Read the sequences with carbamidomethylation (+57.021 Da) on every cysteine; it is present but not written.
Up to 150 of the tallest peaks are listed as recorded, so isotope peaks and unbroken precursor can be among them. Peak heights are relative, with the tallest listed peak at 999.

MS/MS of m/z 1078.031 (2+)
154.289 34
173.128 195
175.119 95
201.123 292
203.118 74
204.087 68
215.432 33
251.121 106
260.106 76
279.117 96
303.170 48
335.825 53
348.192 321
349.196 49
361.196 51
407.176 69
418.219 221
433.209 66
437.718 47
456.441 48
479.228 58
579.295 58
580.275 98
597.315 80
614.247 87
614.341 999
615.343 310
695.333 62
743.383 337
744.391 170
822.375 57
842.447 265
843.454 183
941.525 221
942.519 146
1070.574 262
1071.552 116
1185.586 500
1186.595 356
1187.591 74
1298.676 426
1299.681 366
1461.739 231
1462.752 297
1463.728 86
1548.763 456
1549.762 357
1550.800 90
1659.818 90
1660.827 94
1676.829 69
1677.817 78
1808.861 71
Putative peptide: TVFMQSYIDEVVEPVGWR - very high
Modifications: none | Bonds covered: 15 of 17 | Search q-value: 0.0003 | Neutral mass: 2154.047 Da | Residues the ladder does not order: T1-V2, P14-V15
Fragment annotation: 614.341 = y5 | 1185.586 = y10 | 1548.763 = y13 | 1298.676 = y11 | 1299.681 = y11 isotope | 1549.762 = y13 isotope | 1186.595 = y10 isotope | 743.383 = y6 | 348.192 = b3 | 615.343 = y5 isotope | 1462.752 = y12 isotope | 201.123 = b2 | 842.447 = y7 | 1070.574 = y9 | 1461.739 = y12 | 418.219 = y3 | 941.525 = y8 | 173.128 = a2 | 843.454 = y7 isotope | 744.391 = y6 isotope | 251.121 = int. FM-28 | 279.117 = int. FM | 175.119 = y1 | 1660.827 = y14-17 isotope | 1659.818 = y14-17 | 597.315 = y5-17 | 260.106 = int. MQ | 1187.591 = y10 2nd isotope | 407.176 = int. FMQ | 1676.829 = y14 | 479.228 = b4 | 361.196 = y2 | 349.196 = b3 isotope

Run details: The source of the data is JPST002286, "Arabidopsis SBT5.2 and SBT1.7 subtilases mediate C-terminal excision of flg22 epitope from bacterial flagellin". Protein digestion was performed with trypsin. Instrument = Q Exactive; fragmentation = HCD.